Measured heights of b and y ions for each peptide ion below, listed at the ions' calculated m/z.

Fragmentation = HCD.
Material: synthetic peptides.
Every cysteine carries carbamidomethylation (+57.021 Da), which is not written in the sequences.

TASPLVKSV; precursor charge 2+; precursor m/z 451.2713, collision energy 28
118.09   4.4 [y1+]
173.09   100.0 [b2+]
205.12   10.0 [y2+]
260.12   34.7 [b3+]
273.19   2.2 [y5++]
321.71   94.1 [y6++]
333.21   38.7 [y3+]
365.23   56.7 [y7++]
392.73   1.3 [b8++]
432.28   28.1 [y4+]
470.26   1.7 [b5+]
545.37   27.8 [y5+]
569.33   2.9 [b6+]
642.42   91.8 [y6+]
729.45   62.5 [y7+]
784.46   3.4 [b8+]
800.49   6.0 [y8+]

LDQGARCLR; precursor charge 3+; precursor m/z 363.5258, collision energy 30
175.12   14.7 [y1+]
229.12   6.0 [b2+]
366.70   11.3 [y6++]
430.73   78.3 [y7++]
488.24   100.0 [y8++]

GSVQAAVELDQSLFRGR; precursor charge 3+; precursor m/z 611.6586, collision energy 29
145.06   1.6 [b2+]
175.12   0.9 [y1+]
232.14   1.0 [y2+]
244.13   3.1 [b3+]
372.19   2.5 [b4+]
432.25   16.0 [y7++]
443.22   1.8 [b5+]
489.76   3.5 [y8++]
514.26   1.3 [b6+]
546.30   9.1 [y9++]
610.82   20.7 [y10++]
613.33   0.4 [b7+]
660.36   30.1 [y11++]
695.88   66.9 [y12++]
731.39   100.0 [y13++]
735.43   0.5 [y6+]
795.42   55.3 [y14++]
844.96   6.0 [y15++]
863.48   2.5 [y7+]
978.51   0.3 [y8+]
1091.60   0.3 [y9+]

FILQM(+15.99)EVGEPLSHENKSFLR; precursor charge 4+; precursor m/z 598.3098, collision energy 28
175.12   2.2 [y1+]
261.16   15.9 [b2+]
261.66   0.4 [y4++]
288.20   1.0 [y2+]
344.19   0.4 [y8+++]
373.20   0.7 [y9+++]
374.24   3.1 [b3+]
382.72   1.5 [y6++]
435.27   1.0 [y3+]
443.24   35.4 [y11+++]
502.30   4.4 [b4+]
505.26   2.4 [y13+++]
515.78   3.6 [y8++]
522.30   3.0 [y4+]
538.29   2.9 [y14+++]
559.29   11.9 [y9++]
615.83   5.9 [y10++]
630.31   4.9 [y16+++]
649.34   6.8 [b5+]
664.36   100.0 [y11++]
673.00   4.5 [y17+++]
710.69   16.3 [y18+++]
728.88   6.0 [y12++]
739.37   1.7 [b19+++]
748.39   6.2 [y19+++]
749.37   2.8 [b13++]
757.39   82.7 [y13++]
764.44   1.5 [y6+]
778.38   19.6 [b6+]
806.93   11.4 [y14++]
871.45   5.3 [y15++]
877.45   4.1 [b7+]
893.48   2.0 [y7+]
934.47   4.6 [b8+]
944.96   8.1 [y16++]
1030.54   1.5 [y8+]
1063.51   1.7 [b9+]
1117.57   1.3 [y9+]

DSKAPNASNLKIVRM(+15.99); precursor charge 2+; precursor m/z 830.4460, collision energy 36
166.05   4.2 [y1+]
203.07   8.5 [b2+]
322.15   7.8 [y2+]
331.16   22.3 [b3+]
402.20   100.0 [b4+]
421.22   10.8 [y3+]
499.25   2.8 [b5+]
524.30   5.9 [y9++]
534.31   12.2 [y4+]
581.32   4.3 [y10++]
629.85   34.5 [y11++]
662.40   8.3 [y5+]
665.37   16.2 [y12++]
729.42   6.2 [y13++]
772.93   4.0 [y14++]
775.49   4.1 [y6+]
889.53   5.9 [y7+]
976.56   10.8 [y8+]
1047.60   5.3 [y9+]
1161.64   4.0 [y10+]
1258.69   36.3 [y11+]
1329.73   4.6 [y12+]

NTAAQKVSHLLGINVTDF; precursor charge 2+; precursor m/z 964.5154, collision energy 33
166.09   21.9 [y1+]
216.10   100.0 [b2+]
281.11   20.8 [y2+]
287.14   45.3 [b3+]
358.17   36.9 [b4+]
382.16   22.7 [y3+]
469.25   27.1 [b9++]
486.23   17.5 [b5+]
525.79   19.6 [b10++]
582.33   16.7 [b11++]
595.27   7.6 [y5+]
610.84   65.1 [b12++]
614.33   7.3 [b6+]
667.38   28.2 [b13++]
713.39   32.6 [b7+]
724.40   83.7 [b14++]
773.94   31.4 [b15++]
800.43   15.0 [b8+]
878.46   5.5 [y8+]
881.98   12.2 [b17++]
937.48   27.0 [b9+]
1050.57   47.2 [b10+]
1128.60   8.0 [y10+]
1163.65   54.9 [b11+]
1220.67   25.0 [b12+]
1333.76   34.9 [b13+]
1442.80   5.8 [y13+]
1447.80   9.4 [b14+]